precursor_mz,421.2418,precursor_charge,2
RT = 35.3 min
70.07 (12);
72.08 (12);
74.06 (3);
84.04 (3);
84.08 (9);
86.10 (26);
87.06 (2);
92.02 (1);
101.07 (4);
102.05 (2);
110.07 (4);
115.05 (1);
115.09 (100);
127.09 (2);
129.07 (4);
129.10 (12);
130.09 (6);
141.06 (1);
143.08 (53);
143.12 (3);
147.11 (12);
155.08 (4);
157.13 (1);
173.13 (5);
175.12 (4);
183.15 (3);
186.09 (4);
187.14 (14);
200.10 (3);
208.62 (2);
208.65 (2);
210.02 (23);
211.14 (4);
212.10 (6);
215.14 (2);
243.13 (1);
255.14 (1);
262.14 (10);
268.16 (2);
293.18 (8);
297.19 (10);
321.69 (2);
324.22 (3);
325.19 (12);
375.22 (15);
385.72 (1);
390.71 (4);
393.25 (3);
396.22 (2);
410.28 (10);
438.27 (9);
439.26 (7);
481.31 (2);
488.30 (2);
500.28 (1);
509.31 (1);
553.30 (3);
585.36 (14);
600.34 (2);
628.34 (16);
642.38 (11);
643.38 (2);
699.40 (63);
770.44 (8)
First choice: AAGGPLLDK
Confidence: 99%
Lower-ranked matches: none found
Molecular formula: C37H64N10O12; Theoretical neutral mass: 840.4705 Da; Precursor mass error: -1.7 ppm; Share of listed intensity explained: 74%; Backbone bonds with an ion: 8 of 8; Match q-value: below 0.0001; From protein: Large ribosomal subunit protein bL9 (rplI, A0A9R0P9W5); Protein's organism: Amycolatopsis mediterranei
Ions assigned: y(1) (147.11) | y(2) (262.14) | y(3) (375.22) | y(4) (488.30) | y(5) (585.36) | y(5)++ (293.18) | y(6) (642.38) | y(6)++ (321.69) | y(7) (699.40) | y(8) (770.44) | y(8)++ (385.72) | b(2) (143.08) | b(3) (200.10) | y(1)-H2O (129.10) | y(1)-NH3 (130.09) | a(2) (115.09) | internal GG-CO (87.06) | internal AG-CO (101.07) | internal GG (115.05) | internal GP-CO (127.09) | internal AG (129.07) | internal GP (155.08) | internal PL-CO (183.15) | internal AGG (186.09) | internal PL (211.14) | internal GGP (212.10) | internal GPL (268.16) | internal PLL (324.22) | internal GGPL (325.19) | internal PLLD (439.26) | imm(P) (70.07) | imm(K-NH3) (84.08) | imm(L/I) (86.10)

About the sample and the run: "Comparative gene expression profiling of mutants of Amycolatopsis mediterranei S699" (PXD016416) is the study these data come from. Taxonomy: Amycolatopsis mediterranei S699. Sample details: material: cells. Proteolysis was carried out with trypsin. Instrument = Q Exactive.